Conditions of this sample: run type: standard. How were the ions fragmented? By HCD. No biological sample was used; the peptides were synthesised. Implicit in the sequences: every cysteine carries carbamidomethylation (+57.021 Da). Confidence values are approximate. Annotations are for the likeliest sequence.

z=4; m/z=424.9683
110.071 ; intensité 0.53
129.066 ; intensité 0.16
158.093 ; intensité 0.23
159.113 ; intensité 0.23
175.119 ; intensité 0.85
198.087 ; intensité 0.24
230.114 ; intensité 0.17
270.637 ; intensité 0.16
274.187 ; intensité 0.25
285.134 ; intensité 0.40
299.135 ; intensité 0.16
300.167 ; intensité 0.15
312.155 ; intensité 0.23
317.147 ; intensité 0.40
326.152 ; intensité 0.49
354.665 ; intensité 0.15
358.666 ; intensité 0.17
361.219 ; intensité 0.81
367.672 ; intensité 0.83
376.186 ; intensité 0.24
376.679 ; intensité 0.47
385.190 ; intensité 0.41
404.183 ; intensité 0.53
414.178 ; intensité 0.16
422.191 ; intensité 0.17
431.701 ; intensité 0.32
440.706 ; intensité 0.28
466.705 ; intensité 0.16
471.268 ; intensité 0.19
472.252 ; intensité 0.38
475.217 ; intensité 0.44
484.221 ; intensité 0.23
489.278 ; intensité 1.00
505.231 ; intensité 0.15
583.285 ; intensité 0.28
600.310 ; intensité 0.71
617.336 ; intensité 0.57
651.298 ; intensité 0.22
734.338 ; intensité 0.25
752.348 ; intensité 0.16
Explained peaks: 489.278 is y4 | 175.119 is y1 | 367.672 is b6-H2O 2+ | 361.219 is y3 | 600.310 is y5-NH3 | 617.336 is y5 | 404.183 is b3-H2O | 110.071 is imm. H | 326.152 is b5 2+ | 376.679 is b6 2+ | 475.217 is b8-H2O 2+ | 317.147 is b5-H2O 2+ | 285.134 is b2 | 472.252 is y4-NH3 | 431.701 is b7-H2O 2+ | 440.706 is b7 2+ | 734.338 is b6-H2O | 274.187 is y2 | 158.093 is y1-NH3 | 484.221 is b8 2+ | 651.298 is b5 | 471.268 is y4-H2O | 230.114 is internal-TQ | 422.191 is b3 | 752.348 is b6 | 300.167 is y5-H2O 2+ | 505.231 is b4-H2O
Peptide matches:
1) HFHTQTQSLQQSVR 0.99
Formula: C72H113N25O23
Monoisotopic mass: 1695.8441 Da
Precursor error: -0.0 ppm
Share of listed intensity explained: 80%
Bond coverage: 11 of 13
Residues the ladder does not order: H1-F2, T4-Q5